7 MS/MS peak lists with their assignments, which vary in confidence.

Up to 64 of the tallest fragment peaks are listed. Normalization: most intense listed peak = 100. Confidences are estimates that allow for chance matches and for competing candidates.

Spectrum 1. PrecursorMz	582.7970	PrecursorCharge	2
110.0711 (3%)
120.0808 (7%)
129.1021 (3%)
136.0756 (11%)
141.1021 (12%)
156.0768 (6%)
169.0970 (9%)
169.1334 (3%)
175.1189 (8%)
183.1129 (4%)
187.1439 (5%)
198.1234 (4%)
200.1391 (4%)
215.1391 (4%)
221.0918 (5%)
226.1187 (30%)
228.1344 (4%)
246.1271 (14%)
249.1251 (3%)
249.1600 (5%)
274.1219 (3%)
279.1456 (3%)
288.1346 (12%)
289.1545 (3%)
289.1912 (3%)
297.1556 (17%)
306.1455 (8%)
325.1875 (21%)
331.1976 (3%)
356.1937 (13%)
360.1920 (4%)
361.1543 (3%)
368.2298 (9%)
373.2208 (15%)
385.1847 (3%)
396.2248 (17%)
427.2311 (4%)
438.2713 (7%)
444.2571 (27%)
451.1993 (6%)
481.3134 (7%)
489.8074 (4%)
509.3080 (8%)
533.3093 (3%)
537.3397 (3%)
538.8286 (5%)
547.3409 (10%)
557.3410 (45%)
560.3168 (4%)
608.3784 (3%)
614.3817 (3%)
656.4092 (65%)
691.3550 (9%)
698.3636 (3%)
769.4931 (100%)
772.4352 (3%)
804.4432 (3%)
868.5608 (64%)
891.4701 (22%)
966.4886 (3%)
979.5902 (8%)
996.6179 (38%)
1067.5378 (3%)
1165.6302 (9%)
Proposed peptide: C[Carbamidomethyl]LSLMGTNIR
Confidence in the match: weak, 60%
Fragment matches: 175.1189 y1, 246.1271 a2, 274.1219 b2, 361.1543 b3, 560.3168 y5, 691.3550 y6, 804.4432 y7, 891.4701 y8

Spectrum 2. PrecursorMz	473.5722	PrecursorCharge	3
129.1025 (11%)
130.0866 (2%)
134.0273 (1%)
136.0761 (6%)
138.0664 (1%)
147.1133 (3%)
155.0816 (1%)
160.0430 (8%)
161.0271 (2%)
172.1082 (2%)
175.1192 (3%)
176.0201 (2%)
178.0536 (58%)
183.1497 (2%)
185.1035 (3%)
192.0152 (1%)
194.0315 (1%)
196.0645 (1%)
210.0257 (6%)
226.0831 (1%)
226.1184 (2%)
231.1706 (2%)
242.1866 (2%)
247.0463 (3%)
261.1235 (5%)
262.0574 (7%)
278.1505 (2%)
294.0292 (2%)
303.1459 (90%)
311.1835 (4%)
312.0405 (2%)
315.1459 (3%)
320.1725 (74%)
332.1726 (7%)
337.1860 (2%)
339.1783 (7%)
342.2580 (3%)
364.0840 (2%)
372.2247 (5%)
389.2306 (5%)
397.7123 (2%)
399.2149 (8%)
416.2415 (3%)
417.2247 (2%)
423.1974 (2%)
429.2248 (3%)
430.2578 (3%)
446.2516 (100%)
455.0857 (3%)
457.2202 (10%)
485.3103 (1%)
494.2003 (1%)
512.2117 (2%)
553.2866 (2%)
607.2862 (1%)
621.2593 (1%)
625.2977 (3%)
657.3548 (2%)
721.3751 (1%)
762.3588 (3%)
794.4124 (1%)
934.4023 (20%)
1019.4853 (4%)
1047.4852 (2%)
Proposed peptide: QD[Dehydrated]AQSLHGDIPQK
Confidence in the match: weak, 50%
Could also be: QDAQS[Dehydrated]LHGDIPQK - very weak, 20%
The doubt is over which residue is modified.
Fragment matches (first sequence): 129.1025 y1-H2O, 130.0866 y1-NH3, 147.1133 y1, 226.0831 b2, 372.2247 y3, 397.7123 y7++, 423.1974 int LHGD, 485.3103 y4, 494.2003 b5-H2O, 512.2117 b5, 553.2866 y10-NH3++, 607.2862 b6-H2O, 625.2977 b6, 657.3548 y6, 762.3588 b7, 794.4124 y7, 934.4023 b9, 1047.4852 b10

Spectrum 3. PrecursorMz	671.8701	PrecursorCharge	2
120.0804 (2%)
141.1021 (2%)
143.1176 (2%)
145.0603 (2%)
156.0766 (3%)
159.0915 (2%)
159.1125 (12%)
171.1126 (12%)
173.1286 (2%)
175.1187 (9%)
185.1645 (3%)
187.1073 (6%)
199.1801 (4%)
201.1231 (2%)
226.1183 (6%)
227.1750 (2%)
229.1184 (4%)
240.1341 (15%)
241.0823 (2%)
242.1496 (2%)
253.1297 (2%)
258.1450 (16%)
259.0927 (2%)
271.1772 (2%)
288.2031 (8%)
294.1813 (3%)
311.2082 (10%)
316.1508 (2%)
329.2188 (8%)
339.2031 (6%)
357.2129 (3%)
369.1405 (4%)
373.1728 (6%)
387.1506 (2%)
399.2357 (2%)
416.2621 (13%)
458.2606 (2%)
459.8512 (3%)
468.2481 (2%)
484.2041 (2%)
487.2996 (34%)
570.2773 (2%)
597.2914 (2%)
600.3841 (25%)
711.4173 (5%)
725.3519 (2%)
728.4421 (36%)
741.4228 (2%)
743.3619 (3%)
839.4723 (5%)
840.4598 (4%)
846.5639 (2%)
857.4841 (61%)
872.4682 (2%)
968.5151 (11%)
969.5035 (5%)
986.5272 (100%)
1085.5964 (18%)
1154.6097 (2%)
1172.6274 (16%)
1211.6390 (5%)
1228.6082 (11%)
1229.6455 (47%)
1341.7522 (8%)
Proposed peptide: IGSVEEQLAQLR
Confidence in the match: very strong, 99%
Calculated mass: 1341.7252 Da | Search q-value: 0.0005
Fragment matches: 143.1176 a2, 145.0603 int GS, 159.1125 int SV-CO, 171.1126 b2, 175.1187 y1, 187.1073 int SV, 201.1231 int VE-CO, 229.1184 int VE, 240.1341 b3-H2O, 241.0823 int EE-H2O, 242.1496 int QL, 258.1450 b3, 259.0927 int EE, 271.1772 y2-NH3, 288.2031 y2, 316.1508 int SVE, 329.2188 a4, 339.2031 b4-H2O, 357.2129 b4, 369.1405 int EEQ-H2O, 373.1728 int GSVE, 387.1506 int EEQ, 399.2357 y3-NH3, 416.2621 y3, 468.2481 b5-H2O, 487.2996 y4, 597.2914 b6-H2O, 600.3841 y5, 711.4173 y6-NH3, 725.3519 b7-H2O, 728.4421 y6, 743.3619 b7, 839.4723 y7-H2O, 840.4598 y7-NH3, 857.4841 y7, 968.5151 y8-H2O, 969.5035 y8-NH3, 986.5272 y8, 1085.5964 y9, 1154.6097 y10-H2O, 1172.6274 y10, 1211.6390 y11-H2O, 1229.6455 y11

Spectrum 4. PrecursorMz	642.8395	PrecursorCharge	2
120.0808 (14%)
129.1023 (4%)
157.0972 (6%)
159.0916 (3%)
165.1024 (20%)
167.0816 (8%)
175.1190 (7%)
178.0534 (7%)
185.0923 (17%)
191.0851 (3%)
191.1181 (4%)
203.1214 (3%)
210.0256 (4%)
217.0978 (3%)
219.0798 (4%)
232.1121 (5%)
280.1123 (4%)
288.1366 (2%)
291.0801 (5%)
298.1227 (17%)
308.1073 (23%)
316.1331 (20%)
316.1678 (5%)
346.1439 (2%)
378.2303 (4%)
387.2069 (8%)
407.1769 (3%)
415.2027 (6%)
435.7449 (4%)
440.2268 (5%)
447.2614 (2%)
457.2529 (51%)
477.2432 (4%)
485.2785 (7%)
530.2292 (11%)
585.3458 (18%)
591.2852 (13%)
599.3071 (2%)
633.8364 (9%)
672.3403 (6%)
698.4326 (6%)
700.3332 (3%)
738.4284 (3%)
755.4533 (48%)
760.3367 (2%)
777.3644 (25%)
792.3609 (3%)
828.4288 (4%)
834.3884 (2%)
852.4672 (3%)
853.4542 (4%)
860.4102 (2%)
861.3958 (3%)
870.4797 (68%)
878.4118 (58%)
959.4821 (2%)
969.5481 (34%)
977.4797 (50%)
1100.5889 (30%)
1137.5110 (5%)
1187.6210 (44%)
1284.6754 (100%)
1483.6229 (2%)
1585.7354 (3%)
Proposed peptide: PSMVDGLKPGQR
Confidence in the match: very strong, 99%
Calculated mass: 1283.6656 Da | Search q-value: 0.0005 | From protein: DNA topoisomerase 2-alpha (Top2a, Q01320)
Fragment matches: 157.0972 a2, 167.0816 b2-H2O, 175.1190 y1, 185.0923 b2, 191.0851 int SM-CO, 219.0798 int SM, 288.1366 a3, 298.1227 b3-H2O, 316.1331 b3, 346.1439 int MVD, 378.2303 y7++, 387.2069 a4, 415.2027 b4, 435.7449 y8++, 440.2268 y4-NH3, 457.2529 y4, 485.2785 y9++, 530.2292 b5, 585.3458 y5, 633.8364 parent-H2O++, 672.3403 a7, 698.4326 y6, 700.3332 b7, 738.4284 y7-NH3, 755.4533 y7, 828.4288 b8, 852.4672 y8-H2O, 853.4542 y8-NH3, 870.4797 y8, 969.5481 y9, 1100.5889 y10, 1187.6210 y11, 1284.6754 parent

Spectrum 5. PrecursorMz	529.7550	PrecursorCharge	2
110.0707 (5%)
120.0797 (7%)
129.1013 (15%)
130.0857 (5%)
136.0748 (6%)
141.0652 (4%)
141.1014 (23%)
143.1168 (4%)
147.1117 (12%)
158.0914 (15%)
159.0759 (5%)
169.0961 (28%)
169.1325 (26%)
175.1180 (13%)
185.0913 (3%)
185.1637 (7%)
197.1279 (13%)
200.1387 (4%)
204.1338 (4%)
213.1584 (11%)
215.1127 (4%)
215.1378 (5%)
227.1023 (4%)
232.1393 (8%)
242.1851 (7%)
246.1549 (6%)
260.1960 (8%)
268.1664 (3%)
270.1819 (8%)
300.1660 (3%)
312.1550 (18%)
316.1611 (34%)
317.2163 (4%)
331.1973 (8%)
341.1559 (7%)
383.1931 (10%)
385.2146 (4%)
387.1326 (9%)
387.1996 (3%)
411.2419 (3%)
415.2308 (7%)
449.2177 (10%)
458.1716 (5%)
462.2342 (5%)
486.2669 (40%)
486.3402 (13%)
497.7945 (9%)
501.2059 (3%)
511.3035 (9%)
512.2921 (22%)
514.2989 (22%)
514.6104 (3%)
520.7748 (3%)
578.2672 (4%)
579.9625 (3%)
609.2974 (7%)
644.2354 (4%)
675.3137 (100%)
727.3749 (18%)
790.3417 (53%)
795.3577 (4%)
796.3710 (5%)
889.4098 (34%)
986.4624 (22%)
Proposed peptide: APVDPEC[Carbamidomethyl]AAK via the M+1 peak
Confidence in the match: very strong, 99%
Calculated mass: 1056.4910 Da | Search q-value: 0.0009 | From protein: Poly [ADP-ribose] polymerase 2 (Parp2, O88554)
Fragment matches: 129.1013 y1-H2O, 130.0857 y1-NH3, 141.1014 a2, 147.1117 y1, 169.0961 b2, 169.1325 int PV-CO, 197.1279 int PV, 200.1387 y2-H2O, 227.1023 int PE, 268.1664 b3, 312.1550 int PVD, 383.1931 b4, 387.1326 int PEC[Carbamidomethyl], 449.2177 y4, 458.1716 int PEC[Carbamidomethyl]A, 462.2342 b5-H2O, 578.2672 y5, 675.3137 y6, 790.3417 y7, 889.4098 y8, 986.4624 y9

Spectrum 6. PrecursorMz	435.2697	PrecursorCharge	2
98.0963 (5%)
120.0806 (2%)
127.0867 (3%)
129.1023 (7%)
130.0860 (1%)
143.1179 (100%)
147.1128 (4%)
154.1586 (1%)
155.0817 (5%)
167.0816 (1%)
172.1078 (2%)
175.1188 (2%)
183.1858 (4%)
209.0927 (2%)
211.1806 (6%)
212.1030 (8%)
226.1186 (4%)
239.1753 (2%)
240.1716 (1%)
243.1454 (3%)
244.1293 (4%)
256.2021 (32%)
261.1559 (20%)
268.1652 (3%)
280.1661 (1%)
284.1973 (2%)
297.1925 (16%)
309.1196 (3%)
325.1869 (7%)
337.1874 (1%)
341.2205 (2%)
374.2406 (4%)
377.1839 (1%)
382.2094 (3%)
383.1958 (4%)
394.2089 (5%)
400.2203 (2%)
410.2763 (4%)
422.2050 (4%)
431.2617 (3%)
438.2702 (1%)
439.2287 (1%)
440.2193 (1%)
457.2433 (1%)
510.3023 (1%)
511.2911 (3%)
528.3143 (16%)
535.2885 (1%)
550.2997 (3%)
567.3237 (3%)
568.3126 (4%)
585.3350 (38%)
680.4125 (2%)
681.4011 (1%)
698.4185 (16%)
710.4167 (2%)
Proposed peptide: GLPGLQGVK via the M+1 peak
Confidence in the match: weak, 50%
Fragment matches: 129.1023 y1-H2O, 130.0860 y1-NH3, 143.1179 a2, 147.1128 y1, 240.1716 a3, 268.1652 b3, 297.1925 a4, 325.1869 b4, 410.2763 a5, 431.2617 y4, 438.2702 b5, 698.4185 y7

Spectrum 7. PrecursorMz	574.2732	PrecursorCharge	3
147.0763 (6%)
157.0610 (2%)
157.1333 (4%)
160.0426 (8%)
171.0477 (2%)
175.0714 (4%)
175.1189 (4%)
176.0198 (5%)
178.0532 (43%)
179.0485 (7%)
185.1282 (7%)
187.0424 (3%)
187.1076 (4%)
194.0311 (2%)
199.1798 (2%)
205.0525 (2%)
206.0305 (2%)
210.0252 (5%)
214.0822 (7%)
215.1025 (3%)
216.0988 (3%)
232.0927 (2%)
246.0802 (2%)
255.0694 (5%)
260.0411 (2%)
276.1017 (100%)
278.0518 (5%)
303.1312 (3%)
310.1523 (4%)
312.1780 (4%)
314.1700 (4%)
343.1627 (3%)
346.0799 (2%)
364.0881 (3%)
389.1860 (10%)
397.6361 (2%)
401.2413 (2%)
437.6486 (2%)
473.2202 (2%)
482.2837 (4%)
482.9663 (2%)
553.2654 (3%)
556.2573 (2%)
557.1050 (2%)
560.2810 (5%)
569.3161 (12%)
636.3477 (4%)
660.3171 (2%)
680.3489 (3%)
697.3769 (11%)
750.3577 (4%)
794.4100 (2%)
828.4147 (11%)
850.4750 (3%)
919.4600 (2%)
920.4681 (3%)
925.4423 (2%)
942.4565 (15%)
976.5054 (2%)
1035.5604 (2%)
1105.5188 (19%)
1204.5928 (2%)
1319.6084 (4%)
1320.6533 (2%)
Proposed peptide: SSGAVDVYNMQSGIHR
Confidence in the match: very strong, 99%
Calculated mass: 1719.7999 Da | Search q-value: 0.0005 | From protein: WD repeat domain 36 (Wdr36, Q3TAQ9)
Fragment matches: 147.0763 a2, 157.0610 b2-H2O, 175.0714 b2, 175.1189 y1, 214.0822 b3-H2O, 216.0988 int SGA, 232.0927 b3, 303.1312 b4, 312.1780 y2, 314.1700 int VDV, 343.1627 int GAVD, 482.2837 y4, 553.2654 y9++, 569.3161 y5, 660.3171 y11++, 680.3489 y6-NH3, 697.3769 y6, 828.4147 y7, 942.4565 y8, 1105.5188 y9, 1204.5928 y10, 1319.6084 y11

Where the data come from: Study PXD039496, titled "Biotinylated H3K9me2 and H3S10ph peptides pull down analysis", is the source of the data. The sample was obtained from Mus musculus. The enzyme used for digestion was trypsin. Measured on Orbitrap Fusion Lumos. Processing: isotope clusters collapsed and converted to charge 1; other peaks left as measured.